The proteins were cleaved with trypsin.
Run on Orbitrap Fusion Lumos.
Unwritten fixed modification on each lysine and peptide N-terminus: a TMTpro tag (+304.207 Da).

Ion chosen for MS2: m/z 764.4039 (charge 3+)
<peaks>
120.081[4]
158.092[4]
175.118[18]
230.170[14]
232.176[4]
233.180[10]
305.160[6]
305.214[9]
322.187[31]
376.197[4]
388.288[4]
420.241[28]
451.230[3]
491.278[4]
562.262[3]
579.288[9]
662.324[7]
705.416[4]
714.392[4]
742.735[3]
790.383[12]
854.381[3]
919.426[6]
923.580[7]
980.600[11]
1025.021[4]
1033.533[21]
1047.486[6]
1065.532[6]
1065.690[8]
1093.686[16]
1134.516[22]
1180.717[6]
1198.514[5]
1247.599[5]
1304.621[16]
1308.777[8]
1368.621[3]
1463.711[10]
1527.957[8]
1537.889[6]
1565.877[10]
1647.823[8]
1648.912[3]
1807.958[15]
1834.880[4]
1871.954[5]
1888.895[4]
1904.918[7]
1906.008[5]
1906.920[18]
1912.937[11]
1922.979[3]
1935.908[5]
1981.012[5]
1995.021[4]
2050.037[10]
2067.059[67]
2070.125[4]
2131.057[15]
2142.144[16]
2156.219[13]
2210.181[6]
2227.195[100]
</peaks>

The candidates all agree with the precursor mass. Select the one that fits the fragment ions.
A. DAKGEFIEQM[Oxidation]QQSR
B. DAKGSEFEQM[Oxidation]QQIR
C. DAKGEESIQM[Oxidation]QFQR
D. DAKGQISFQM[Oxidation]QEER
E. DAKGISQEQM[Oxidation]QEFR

It is E, DAKGISQEQM[Oxidation]QEFR. The number of matched b and y ions is 7 for A, 7 for B, 7 for C, 8 for D and 16 for E.

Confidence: confident, 99%
Fragment annotation: {"imm(F)": 120.081, "y1-NH3+": 158.092, "y1+": 175.118, "y2-NH3+": 305.160, "tag ion": 305.214, "y2+": 322.187, "b1+": 420.241, "y3+": 451.230, "b2+": 491.278, "y4-NH3+": 562.262, "y4+": 579.288, "y5-CH4SO+": 662.324, "y6-CH4SO+": 790.383, "y6+": 854.381, "y7-CH4SO+": 919.426, "b3+": 923.580, "b4+": 980.600, "y8-CH4SO+": 1047.486, "a5+": 1065.690, "b5+": 1093.686, "y9-CH4SO+": 1134.516, "b6+": 1180.717, "y9+": 1198.514, "y10-CH4SO+": 1247.599, "y11-CH4SO+": 1304.621, "b7+": 1308.777, "y11+": 1368.621, "a9+": 1537.889, "b9+": 1565.877, "b10-CH4SO+": 1648.912, "y13-CH4SO+": 1807.958, "y13+": 1871.954, "b12-CH4SO+": 1906.008}